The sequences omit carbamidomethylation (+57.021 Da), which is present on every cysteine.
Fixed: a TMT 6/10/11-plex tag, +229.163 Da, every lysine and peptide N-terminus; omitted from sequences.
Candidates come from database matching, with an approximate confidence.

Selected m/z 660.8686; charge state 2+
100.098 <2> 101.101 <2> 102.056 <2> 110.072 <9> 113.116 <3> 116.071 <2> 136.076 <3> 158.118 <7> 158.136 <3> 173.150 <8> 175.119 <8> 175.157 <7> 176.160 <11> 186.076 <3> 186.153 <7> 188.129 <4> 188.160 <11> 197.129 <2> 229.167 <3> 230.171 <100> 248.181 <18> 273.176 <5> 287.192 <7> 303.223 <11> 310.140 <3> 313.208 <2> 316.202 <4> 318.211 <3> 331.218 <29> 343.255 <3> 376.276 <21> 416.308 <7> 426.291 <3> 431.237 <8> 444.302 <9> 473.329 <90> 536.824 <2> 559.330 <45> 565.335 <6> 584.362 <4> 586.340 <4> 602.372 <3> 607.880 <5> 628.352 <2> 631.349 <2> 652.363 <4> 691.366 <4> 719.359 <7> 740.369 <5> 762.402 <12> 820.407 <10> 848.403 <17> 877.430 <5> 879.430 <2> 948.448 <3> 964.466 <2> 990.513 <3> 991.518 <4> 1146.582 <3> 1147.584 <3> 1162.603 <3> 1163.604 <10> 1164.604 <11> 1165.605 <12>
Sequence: TLDCEPK (almost certain, 99%)
Mods: only the fixed ones | Chemical formula: C51[13C]8H99N11[15N]2O18S | Precursor mass error: +5.0 ppm | Share of listed intensity explained: 63% | Backbone bonds with an ion: 6 of 6 | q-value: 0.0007 | Neutral mass: 1319.723 Da
Ion assignments: 376.28 y1 | 473.33 y2 | 602.37 y3 | 762.40 y4 | 877.43 y5 | 990.51 y6 | 331.22 b1 | 444.30 b2 | 559.33 b3 | 719.36 b4 | 848.40 b5 | 584.36 y3-H2O | 426.29 b2-H2O | 303.22 a1 | 416.31 a2 | 691.37 a4 | 820.41 a5 | 102.06 imm E | 230.17 whole tag | 991.52 y6 isotope

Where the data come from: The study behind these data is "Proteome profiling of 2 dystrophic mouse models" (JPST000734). Sample: Mus musculus. Conditions of this sample: strain: C57BL/6 background; material: tibialis anterior muscle; health: mixed: healthy and Duchenne muscular dystrophy models; time: 16 weeks of age; multiplexed genotypes: wild type, mdx, mdx52 (3 mice each); fraction: IEF fraction 43. Peptides were produced with trypsin as the protease. The measurements used Q Exactive as the mass spectrometer and HCD for fragmentation.